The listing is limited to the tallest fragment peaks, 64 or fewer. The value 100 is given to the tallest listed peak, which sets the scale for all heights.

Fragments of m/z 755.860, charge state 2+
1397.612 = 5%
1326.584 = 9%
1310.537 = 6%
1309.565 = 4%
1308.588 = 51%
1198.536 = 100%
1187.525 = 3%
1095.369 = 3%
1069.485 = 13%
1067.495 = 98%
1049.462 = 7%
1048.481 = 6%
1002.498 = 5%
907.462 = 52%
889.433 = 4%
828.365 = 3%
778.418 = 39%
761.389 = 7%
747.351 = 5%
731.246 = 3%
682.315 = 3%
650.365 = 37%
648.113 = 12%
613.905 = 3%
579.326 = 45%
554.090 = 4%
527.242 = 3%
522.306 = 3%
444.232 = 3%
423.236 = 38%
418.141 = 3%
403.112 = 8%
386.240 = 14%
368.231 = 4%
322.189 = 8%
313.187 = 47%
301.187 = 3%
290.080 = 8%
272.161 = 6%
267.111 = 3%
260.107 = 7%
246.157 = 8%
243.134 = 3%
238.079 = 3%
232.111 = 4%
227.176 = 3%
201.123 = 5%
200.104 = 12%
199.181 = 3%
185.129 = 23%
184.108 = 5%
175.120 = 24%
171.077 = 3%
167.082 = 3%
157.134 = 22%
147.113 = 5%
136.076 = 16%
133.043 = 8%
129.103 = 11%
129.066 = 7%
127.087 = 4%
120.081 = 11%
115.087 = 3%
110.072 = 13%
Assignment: LAQMC(cam)EQAGVTFR
Estimated probability: 99%
Chemical formula: C63H103N19O20S2
Monoisotopic mass: 1509.7068 Da
Matched intensity: 77%
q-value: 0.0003
Protein match: D-amino acid dehydrogenase (dadA, A0A7H8UG41)
Residues: 207-219
Organism: Enterobacter cloacae
Precursor neutral mass: 1509.705 Da
Peak identities: 120.08 imm(F), 129.07 internal-AG, 133.04 imm(C(cam)), 157.13 a2, 175.12 y1, 185.13 b2, 200.10 internal-AQ, 201.12 internal-VT, 232.11 internal-QM-28, 260.11 internal-QM, 290.08 internal-C(cam)E, 313.19 b3, 322.19 y2, 418.14 internal-C(cam)EQ, 423.24 y3, 444.23 b4, 522.31 y4, 579.33 y5, 650.37 y6, 747.35 prec-17^2+, 761.39 y7-17, 778.42 y7, 907.46 y8, 1067.50 y9, 1198.54 y10, 1308.59 y11-18, 1309.57 y11-17, 1326.58 y11

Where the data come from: The sample is from Enterobacter cloacae. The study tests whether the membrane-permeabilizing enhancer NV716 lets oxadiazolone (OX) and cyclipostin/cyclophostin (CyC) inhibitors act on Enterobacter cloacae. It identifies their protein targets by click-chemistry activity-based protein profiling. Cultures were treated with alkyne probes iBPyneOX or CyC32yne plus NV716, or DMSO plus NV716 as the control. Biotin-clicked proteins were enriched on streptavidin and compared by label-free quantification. Conditions of this sample: strain: ATCC 23355; material: cell lysate; extract: streptavidin enrichment of click-labelled proteins. Protein digestion was performed with trypsin. Spectra from Q Exactive Plus. The peak lists were processed by MaxQuant, which moves fragments of known charge to their 1+ m/z.